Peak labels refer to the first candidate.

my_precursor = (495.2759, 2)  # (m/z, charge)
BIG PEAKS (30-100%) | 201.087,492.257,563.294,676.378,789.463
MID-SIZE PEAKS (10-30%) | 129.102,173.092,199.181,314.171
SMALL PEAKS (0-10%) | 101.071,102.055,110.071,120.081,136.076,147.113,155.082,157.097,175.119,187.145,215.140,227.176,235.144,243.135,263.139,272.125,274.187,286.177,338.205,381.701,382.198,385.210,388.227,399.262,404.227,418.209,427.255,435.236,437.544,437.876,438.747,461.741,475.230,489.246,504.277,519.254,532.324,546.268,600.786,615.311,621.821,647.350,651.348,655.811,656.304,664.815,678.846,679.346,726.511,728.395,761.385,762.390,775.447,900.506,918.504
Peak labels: 175.119 [y(1) +R], 435.236 [y(3) +PY], 492.257 [y(4) +G], 563.294 [y(5) +A], 676.378 [y(6) +I], 789.463 [y(7) +L], 918.504 [y(8) +E], 201.087 [b(2) +AE], 314.171 [b(3) +L], 427.255 [b(4) +I], 418.209 [y(3)-NH3], 475.230 [y(4)-NH3], 546.268 [y(5)-NH3], 173.092 [a(2)], 286.177 [a(3)], 399.262 [a(4)], 155.082 [internal GP], 199.181 [internal LI-CO], 215.140 [internal EL-CO], 227.176 [internal LI], 243.135 [internal EL], 102.055 [immonium E], 136.076 [immonium Y]
Interpretation: AELIAGPYR - 0.99
Modifications: none
Molecular formula: C45H72N12O13
Mass error: +3.1 ppm
Share of listed intensity explained: 75%
Bond coverage: 7 of 8
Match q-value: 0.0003
Protein match: L-glutamate gamma-semialdehyde dehydrogenase (Celly_0635, F0RB68)
Protein positions: 111-119
Protein's organism: Cellulophaga lytica
Cleavage: one end was not made by the enzyme
Residues the ladder does not order: P7-Y8

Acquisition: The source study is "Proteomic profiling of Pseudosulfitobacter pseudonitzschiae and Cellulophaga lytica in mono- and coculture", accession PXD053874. The study's record names Cellulophaga lytica and Pseudosulfitobacter pseudonitzschiae. Cleavage enzyme: trypsin. The mass spectrometer used was Orbitrap Exploris 480, with HCD as the fragmentation method.